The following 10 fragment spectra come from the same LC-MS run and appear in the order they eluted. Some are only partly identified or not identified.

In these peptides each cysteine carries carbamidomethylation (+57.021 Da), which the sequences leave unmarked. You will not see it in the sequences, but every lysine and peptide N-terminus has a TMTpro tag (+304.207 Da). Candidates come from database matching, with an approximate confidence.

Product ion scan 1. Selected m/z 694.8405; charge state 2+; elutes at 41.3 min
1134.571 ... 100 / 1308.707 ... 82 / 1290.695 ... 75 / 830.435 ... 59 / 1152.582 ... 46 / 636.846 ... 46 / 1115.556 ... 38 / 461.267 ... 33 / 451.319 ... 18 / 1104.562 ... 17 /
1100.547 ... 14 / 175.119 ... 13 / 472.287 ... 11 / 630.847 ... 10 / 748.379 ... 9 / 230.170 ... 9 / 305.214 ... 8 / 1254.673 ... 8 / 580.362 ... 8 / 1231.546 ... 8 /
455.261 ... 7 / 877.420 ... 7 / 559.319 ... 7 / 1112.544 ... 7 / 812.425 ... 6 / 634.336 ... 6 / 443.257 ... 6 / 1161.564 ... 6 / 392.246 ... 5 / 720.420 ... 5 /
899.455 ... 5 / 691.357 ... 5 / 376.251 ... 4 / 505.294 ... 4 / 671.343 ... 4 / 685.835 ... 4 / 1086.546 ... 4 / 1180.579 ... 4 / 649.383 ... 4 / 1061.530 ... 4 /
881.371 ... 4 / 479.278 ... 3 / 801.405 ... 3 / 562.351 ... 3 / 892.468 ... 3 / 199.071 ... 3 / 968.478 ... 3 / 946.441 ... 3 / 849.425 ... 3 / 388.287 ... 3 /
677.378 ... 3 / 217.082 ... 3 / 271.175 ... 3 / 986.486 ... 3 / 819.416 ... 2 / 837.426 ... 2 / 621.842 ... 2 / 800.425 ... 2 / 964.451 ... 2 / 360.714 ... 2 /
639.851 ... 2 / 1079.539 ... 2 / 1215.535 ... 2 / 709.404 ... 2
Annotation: y1 +R at 175.12; y4 +PSL at 472.29; y5 +S at 559.32; y8 +PSS at 830.44; b1 +S at 392.25; y2-NH3 at 271.18; y4-NH3 at 455.26; y8-H2O at 812.43; y9-H3PO4 at 899.46; b2-H3PO4 at 461.27; b6-H3PO4 at 819.42; prec-H2O(2+) at 685.84; intact tag at 305.21
Putative IDs: {"SS(ph)PSSSPSLR": "90%"}
Calculated mass: 1387.6669 Da | Bond coverage: 5 of 9 | Residues whose order the peaks leave open: P3-S5, P7-L9

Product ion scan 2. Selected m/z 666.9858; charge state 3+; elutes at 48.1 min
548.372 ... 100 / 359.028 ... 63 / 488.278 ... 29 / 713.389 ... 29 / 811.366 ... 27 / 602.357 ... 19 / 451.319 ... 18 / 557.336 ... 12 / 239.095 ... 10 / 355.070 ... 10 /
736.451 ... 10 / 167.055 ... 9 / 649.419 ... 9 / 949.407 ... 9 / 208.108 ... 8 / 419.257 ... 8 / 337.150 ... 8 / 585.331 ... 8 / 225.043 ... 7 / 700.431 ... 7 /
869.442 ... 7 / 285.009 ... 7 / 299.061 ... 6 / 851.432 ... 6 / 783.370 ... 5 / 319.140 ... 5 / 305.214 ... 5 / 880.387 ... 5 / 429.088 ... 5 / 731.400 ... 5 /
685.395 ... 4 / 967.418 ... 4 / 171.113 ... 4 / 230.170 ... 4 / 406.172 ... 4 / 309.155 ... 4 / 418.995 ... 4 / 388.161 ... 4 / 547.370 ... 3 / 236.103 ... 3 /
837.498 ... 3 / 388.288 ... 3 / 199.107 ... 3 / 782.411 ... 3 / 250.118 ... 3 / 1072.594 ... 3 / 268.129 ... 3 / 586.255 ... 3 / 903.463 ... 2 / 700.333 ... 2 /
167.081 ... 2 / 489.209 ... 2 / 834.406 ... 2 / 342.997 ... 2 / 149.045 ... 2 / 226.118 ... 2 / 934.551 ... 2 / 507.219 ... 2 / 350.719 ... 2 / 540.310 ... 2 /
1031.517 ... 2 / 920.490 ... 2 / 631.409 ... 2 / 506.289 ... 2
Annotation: y1 +K at 451.32; y2 +P at 548.37; y3 +T at 649.42; y4 +S at 736.45; y5 +T at 837.50; y6 +P at 934.55; b1 +N at 419.26; b2 +S(ph) at 586.26; b4 +PQ at 811.37; y3-H2O at 631.41; b2-H3PO4 at 488.28; b3-H3PO4 at 585.33; b4-H3PO4 at 713.39; b5-H2O at 880.39; b6-H3PO4 at 967.42; a4 at 783.37; internal PT-CO at 171.11; internal PT at 199.11; internal PQ at 226.12; intact tag at 305.21
Putative IDs: {"NS(ph)PQSS(ph)PTSTPK": "65%", "NS(ph)PQS(ph)SPTSTPK": "35%"}

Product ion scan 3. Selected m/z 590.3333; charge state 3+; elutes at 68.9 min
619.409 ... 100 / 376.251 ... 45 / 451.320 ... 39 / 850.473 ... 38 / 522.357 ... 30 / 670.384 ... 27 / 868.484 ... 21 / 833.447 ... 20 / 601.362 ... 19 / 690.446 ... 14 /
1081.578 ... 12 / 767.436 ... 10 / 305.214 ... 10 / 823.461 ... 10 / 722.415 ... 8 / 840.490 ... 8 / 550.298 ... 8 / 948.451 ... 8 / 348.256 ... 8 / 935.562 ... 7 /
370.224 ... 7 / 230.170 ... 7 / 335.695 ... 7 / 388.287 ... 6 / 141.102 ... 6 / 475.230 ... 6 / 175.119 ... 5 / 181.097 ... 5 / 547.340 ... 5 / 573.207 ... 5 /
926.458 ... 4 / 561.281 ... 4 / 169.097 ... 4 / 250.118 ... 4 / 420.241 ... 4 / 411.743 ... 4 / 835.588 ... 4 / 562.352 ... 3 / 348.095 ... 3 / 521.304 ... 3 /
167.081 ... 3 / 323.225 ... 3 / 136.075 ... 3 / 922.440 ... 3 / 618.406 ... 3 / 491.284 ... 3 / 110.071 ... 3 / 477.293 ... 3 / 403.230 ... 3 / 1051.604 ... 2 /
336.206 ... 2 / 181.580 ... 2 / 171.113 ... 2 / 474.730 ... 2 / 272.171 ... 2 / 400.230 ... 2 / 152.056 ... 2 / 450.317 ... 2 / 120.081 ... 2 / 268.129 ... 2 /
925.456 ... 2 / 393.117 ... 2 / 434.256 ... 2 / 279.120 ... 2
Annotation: y1 +K at 451.32; y2 +A at 522.36; y3 +P at 619.41; y4 +A at 690.45; b1 +A at 376.25; b3 +PQ at 601.36; b4-H3PO4 at 670.38; b5-H3PO4 at 767.44; b6-H3PO4 at 868.48; b6-H2O at 948.45; a1 at 348.26; internal AP-CO at 141.10; internal AP at 169.10; internal PQS(ph) at 393.12; intact tag at 305.21
Putative IDs: {"APQS(ph)PTLAPAK": "99%"}
Calculated mass: 1767.9781 Da | Bond coverage: 6 of 10 | Residues whose order the peaks leave open: P2-Q3, S4-L7

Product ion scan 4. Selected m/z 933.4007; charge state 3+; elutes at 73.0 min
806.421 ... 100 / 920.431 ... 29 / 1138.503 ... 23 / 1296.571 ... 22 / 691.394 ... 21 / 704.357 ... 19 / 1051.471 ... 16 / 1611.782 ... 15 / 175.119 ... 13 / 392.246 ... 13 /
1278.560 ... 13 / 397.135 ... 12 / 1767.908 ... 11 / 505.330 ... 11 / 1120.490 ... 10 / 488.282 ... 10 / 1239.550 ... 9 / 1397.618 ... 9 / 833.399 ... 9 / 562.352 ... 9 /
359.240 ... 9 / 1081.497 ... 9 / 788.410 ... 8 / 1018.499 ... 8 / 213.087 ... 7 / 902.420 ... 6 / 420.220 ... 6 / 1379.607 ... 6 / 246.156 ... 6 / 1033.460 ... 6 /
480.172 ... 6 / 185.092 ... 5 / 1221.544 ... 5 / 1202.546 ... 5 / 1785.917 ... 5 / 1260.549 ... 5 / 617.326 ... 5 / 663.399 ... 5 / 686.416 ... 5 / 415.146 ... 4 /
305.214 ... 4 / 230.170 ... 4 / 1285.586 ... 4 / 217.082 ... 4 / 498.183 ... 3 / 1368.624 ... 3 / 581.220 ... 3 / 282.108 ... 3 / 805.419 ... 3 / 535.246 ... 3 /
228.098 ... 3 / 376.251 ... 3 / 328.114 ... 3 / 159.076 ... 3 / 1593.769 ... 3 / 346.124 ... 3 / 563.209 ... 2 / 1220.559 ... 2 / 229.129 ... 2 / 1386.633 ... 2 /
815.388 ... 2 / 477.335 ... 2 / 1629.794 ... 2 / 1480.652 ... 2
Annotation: y1 +R at 175.12; y2 +A at 246.16; y3 +L at 359.24; y4 +E at 488.28; y5 +E at 617.33; y6 +S at 704.36; y7 +E at 833.40; y8 +S at 920.43; y9 +M at 1051.47; y10 +S at 1138.50; y11 +T at 1239.55; y12 +G at 1296.57; y13 +T at 1397.62; b1 +S at 392.25; b2 +L at 505.33; b3 +G at 562.35; b4 +E at 691.39; b5 +D at 806.42; b7 +PD at 1018.50; b9 +SD at 1220.56; y2-NH3 at 229.13; y7-H2O at 815.39; y8-H2O at 902.42; y9-H2O at 1033.46; y10-H2O at 1120.49; y11-H2O at 1221.54; y12-H2O at 1278.56; y13-H2O at 1379.61; y14-H3PO4 at 1480.65; b5-H2O at 788.41; b9-H2O at 1202.55; a2 at 477.34; a4 at 663.40; internal TG at 159.08; internal DP-CO at 185.09; internal DP at 213.09; internal SE at 217.08; internal DPD at 328.11; internal ESE at 346.12; internal DPDS at 415.15; intact tag at 305.21
Putative IDs: {"SLGEDPDSDT(ph)TGTSMSESEELAR": "45%", "SLGEDPDSDTT(ph)GTSMSESEELAR": "30%", "SLGEDPDS(ph)DTTGTSMSESEELAR": "15%"}

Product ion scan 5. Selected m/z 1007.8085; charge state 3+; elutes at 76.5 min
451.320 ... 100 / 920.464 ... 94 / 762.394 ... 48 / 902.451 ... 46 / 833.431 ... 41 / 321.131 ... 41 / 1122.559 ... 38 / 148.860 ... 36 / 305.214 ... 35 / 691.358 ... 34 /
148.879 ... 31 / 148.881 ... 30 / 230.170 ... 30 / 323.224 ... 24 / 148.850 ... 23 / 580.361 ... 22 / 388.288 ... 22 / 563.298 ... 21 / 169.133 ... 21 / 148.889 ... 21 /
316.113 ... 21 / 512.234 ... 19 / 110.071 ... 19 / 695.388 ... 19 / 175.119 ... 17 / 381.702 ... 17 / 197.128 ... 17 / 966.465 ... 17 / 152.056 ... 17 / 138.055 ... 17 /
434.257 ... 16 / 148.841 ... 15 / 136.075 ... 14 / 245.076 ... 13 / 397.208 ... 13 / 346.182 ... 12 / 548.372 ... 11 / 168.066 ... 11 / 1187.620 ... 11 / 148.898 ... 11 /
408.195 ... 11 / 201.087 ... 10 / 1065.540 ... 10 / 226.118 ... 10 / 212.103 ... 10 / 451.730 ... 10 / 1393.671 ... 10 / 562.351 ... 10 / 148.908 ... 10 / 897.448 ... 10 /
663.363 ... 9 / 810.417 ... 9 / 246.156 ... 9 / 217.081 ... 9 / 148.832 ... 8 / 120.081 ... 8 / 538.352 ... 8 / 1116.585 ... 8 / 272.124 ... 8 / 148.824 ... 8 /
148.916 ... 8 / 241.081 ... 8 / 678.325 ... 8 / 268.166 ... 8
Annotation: y1 +K at 451.32; y2 +E at 580.36; y3 +D at 695.39; y4 +D at 810.42; y5 +S at 897.45; b1 +E at 434.26; b2 +E at 563.30; b3 +Q at 691.36; b4 +A at 762.39; b5 +A at 833.43; b6 +S at 920.46; b8 +PV at 1116.59; b9 +A at 1187.62; y2-H2O at 562.35; y6-H3PO4 at 966.47; y7-H3PO4 at 1065.54; y8-H3PO4 at 1122.56; y11-H3PO4 at 1393.67; b6-H2O at 902.45; a3 at 663.36; internal PV-CO at 169.13; internal PV at 197.13; internal AE at 201.09; internal ED-CO at 217.08; internal ED at 245.08; internal PVA at 268.17; internal DVG at 272.12; internal AED at 316.11; internal PVAE at 397.21; internal PVAED at 512.23; intact tag at 305.21
Putative IDs: {"EEQAASPVAEDVGDVGVS(ph)SDDEK": "95%"}
Calculated mass: 3020.3996 Da | Bond coverage: 13 of 22 | Residues whose order the peaks leave open: P7-V8, E10-S18

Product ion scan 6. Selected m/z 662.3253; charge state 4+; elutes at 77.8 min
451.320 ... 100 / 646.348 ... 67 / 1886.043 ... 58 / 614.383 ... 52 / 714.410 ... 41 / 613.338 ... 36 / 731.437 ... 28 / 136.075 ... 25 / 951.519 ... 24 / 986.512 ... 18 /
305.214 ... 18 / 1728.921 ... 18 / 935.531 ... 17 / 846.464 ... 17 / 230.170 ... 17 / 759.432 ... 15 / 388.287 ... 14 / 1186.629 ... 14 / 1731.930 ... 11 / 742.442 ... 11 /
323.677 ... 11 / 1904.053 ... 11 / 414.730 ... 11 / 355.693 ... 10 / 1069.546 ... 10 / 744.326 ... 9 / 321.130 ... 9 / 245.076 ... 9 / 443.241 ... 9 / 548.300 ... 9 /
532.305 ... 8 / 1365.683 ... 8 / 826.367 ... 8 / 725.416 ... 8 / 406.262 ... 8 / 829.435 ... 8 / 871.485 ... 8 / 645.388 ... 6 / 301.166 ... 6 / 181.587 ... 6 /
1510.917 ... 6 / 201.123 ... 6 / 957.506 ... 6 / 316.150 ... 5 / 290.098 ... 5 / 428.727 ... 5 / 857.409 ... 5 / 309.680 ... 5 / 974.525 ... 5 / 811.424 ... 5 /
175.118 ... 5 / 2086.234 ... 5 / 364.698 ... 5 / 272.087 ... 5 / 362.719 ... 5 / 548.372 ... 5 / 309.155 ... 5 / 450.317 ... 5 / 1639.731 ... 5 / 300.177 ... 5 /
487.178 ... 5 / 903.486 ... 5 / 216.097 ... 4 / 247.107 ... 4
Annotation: y1 +K at 451.32; y2 +Y at 614.38; y3 +Q at 742.44; y4 +E at 871.49; y5 +D at 986.51; y7 +SL at 1186.63; b1 +T at 406.26; b4 +GS(ph)N at 744.33; b5 +I at 857.41; y3-NH3 at 725.42; b3-H3PO4 at 532.31; b4-H3PO4 at 646.35; b5-H3PO4 at 759.43; b6-H3PO4 at 846.46; b7-H3PO4 at 903.49; b8-H3PO4 at 974.53; internal IS at 201.12; internal SGA at 216.10; internal DE at 245.08; internal SSD-H2O at 272.09; internal SSD at 290.10; internal SLD at 316.15; immonium Y at 136.08; intact tag at 305.21
Putative IDs: {"TGS(ph)NISGASSDVSLDEQYK": "98%"}
Calculated mass: 2645.2719 Da | Bond coverage: 9 of 18 | Residues whose order the peaks leave open: G2-N4, S6-V12, S13-L14

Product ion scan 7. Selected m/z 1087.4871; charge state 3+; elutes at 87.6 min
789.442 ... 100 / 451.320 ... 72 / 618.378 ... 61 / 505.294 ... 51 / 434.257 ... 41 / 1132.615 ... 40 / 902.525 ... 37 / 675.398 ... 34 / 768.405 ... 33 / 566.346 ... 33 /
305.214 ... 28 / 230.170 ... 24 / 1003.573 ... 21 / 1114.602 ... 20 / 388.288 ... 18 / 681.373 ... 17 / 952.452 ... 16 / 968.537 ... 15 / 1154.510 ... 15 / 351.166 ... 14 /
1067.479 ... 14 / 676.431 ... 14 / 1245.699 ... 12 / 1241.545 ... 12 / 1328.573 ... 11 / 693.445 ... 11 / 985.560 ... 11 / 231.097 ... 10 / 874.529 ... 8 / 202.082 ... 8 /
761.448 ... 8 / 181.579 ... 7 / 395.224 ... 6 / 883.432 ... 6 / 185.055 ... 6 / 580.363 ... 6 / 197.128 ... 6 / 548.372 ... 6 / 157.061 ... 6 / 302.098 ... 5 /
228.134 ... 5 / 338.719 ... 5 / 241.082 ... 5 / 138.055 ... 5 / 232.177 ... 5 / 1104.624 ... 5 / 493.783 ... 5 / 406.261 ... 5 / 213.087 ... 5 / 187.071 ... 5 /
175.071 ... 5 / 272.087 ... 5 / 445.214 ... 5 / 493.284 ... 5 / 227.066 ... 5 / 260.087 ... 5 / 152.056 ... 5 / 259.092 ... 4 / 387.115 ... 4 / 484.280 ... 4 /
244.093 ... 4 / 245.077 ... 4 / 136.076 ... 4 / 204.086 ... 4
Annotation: y1 +K at 451.32; y2 +D at 566.35; y3 +D at 681.37; y4 +S at 768.41; y5 +D at 883.43; b1 +E at 434.26; b2 +A at 505.29; b3 +L at 618.38; b4 +G at 675.40; b5 +N at 789.44; b6 +L at 902.53; b7 +T at 1003.57; b8 +E at 1132.62; b9 +L at 1245.70; y6-H3PO4 at 952.45; y7-H3PO4 at 1067.48; y8-H3PO4 at 1154.51; y9-H3PO4 at 1241.55; y10-H3PO4 at 1328.57; b7-H2O at 985.56; b8-H2O at 1114.60; a1 at 406.26; a5 at 761.45; a6 at 874.53; a8 at 1104.62; internal SS-H2O at 157.06; internal SS at 175.07; internal GE at 187.07; internal NS at 202.08; internal TE-H2O at 213.09; internal NL at 228.13; internal TE at 231.10; internal SDG at 260.09; internal DGE at 302.10; intact tag at 305.21
Putative IDs: {"EALGNLTELNSSDGESSSDS(ph)DSDDK": "98%"}
Calculated mass: 3259.4386 Da | Bond coverage: 14 of 24 | Residues whose order the peaks leave open: N10-S20

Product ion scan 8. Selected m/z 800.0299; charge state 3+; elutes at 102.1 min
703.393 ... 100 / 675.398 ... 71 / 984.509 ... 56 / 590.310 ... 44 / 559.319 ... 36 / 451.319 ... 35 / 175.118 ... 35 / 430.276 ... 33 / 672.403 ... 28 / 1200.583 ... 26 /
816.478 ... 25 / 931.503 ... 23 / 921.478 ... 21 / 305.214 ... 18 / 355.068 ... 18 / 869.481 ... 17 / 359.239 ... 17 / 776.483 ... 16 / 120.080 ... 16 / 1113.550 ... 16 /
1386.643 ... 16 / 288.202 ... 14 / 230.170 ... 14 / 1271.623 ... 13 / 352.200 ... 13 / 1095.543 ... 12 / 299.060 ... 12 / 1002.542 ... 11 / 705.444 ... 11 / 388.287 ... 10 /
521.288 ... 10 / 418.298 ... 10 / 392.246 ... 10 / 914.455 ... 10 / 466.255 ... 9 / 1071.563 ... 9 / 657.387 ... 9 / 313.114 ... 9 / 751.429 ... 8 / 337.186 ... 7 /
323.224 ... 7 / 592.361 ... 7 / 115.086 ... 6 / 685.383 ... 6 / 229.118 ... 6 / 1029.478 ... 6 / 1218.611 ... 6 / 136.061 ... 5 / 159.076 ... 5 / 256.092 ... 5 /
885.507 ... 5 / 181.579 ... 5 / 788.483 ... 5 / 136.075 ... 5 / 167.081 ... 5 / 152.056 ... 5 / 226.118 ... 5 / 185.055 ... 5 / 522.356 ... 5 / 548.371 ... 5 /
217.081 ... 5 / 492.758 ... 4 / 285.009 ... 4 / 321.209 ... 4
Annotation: y1 +R at 175.12; y2 +I at 288.20; y3 +A at 359.24; y4 +A at 430.28; y5 +E at 559.32; y6 +L at 672.40; b1 +S at 392.25; b2 +E at 521.29; b5 +S(ph)LI at 914.46; b6 +D at 1029.48; y8-H3PO4 at 869.48; y9-H3PO4 at 984.51; y9-H3PO4(2+) at 492.76; y10-H3PO4 at 1113.55; y11-H3PO4 at 1200.58; y12-H3PO4 at 1271.62; y13-H3PO4 at 1386.64; b3-H3PO4 at 590.31; b4-H3PO4 at 703.39; b5-H3PO4 at 816.48; b6-H3PO4 at 931.50; b7-H3PO4 at 1002.54; b9-H3PO4 at 1218.61; internal AS at 159.08; internal SE at 217.08; internal ID at 229.12; intact tag at 305.21
Putative IDs: {"SES(ph)LIDASEDS(ph)QLEAAIR": "99%"}
Calculated mass: 2397.0674 Da | Bond coverage: 10 of 17 | Residues whose order the peaks leave open: S3-I5, A7-Q12

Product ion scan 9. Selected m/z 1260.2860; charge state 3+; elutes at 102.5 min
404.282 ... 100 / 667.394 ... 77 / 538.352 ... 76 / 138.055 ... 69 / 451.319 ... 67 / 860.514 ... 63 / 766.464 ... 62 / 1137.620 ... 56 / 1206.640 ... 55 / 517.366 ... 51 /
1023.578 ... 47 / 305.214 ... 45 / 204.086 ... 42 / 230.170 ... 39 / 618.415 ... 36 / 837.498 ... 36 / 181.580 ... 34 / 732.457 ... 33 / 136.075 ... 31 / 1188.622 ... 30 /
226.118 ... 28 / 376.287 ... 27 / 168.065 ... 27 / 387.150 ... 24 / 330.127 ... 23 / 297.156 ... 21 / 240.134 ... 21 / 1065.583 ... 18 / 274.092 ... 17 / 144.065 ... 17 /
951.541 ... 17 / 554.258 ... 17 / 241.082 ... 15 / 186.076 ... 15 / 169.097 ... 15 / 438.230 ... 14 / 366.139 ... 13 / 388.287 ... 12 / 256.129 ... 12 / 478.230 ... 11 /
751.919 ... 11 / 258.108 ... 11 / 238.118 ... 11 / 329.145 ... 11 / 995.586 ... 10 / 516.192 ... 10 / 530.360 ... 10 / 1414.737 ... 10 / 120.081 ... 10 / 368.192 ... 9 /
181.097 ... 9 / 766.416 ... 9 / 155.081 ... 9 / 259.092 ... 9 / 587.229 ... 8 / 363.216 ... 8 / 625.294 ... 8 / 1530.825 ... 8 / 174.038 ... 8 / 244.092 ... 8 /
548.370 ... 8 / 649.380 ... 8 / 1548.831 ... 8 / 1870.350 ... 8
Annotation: y1 +K at 451.32; y2 +S at 538.35; y3 +E at 667.39; y4 +V at 766.46; y5 +A at 837.50; y6 +N at 951.54; y7 +N at 1065.58; b1 +V at 404.28; b2 +I at 517.37; b3 +T at 618.42; b4 +N at 732.46; b5 +Q at 860.51; b6 +Y at 1023.58; b7 +N at 1137.62; y3-H2O at 649.38; b8-H3PO4 at 1206.64; a1 at 376.29; a6 at 995.59; internal PTG-H2O at 238.12; internal EN at 244.09; internal PTG at 256.13; immonium F at 120.08; immonium Y at 136.08; intact tag at 305.21
Putative IDs: {"VITNQYNS(ph)PTGLYSSENISNFNNAVESK": "85%", "VITNQYNSPTGLYSSENIS(ph)NFNNAVESK": "5%"}
Calculated mass: 3777.8384 Da | Bond coverage: 14 of 27 | Residues whose order the peaks leave open: S8-F21

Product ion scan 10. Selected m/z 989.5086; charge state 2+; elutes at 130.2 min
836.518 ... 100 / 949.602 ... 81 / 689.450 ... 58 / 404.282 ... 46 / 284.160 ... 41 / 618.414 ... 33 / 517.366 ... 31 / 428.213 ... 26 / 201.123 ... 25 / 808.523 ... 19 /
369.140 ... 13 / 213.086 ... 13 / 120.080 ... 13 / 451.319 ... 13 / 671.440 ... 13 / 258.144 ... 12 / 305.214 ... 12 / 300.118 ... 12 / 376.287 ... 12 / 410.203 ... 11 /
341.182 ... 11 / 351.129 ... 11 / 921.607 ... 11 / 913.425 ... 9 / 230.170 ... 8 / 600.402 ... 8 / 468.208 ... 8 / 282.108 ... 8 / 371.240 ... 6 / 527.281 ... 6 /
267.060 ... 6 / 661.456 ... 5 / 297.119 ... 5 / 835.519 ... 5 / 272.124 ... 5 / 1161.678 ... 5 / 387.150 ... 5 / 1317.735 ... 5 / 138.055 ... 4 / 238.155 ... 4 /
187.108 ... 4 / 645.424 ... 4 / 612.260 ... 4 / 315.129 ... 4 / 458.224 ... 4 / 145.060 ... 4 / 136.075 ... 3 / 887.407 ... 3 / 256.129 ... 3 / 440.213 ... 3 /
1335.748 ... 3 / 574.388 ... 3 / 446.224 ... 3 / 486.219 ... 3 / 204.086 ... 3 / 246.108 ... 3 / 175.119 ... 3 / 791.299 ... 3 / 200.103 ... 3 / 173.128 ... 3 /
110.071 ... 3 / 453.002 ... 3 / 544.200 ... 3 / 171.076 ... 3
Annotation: y5 at 544.20; b1 +V at 404.28; b2 +L at 517.37; b3 +T at 618.41; b4 +A at 689.45; b5 +F at 836.52; b6 +L at 949.60; b8 +PD at 1161.68; b10 +SS at 1335.75; y2-H3PO4 at 201.12; y5-H3PO4 at 446.22; b3-H2O at 600.40; b4-H2O at 671.44; b10-H2O at 1317.74; a1 at 376.29; a4 at 661.46; a5 at 808.52; a6 at 921.61; internal SG at 145.06; internal SV at 187.11; internal PD at 213.09; internal SGT at 246.11; internal PDS-H2O at 282.11; internal PDS at 300.12; internal PDSS at 387.15; internal PDSSV at 486.22; immonium F at 120.08; intact tag at 305.21
Putative IDs: {"VLTAFLPDSSVSGTS(ph)L": "60%", "VLTAFLPDSSVS(ph)GTSL": "25%", "VLTAFLPDSSVSGT(ph)SL": "10%"}

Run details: This one is from Mus musculus. Sample details: material: chondrocytes; extract: phosphopeptide enriched (Fe-NTA); fraction: 12. Proteins were digested with trypsin. Instrument of acquisition: Orbitrap Fusion Lumos.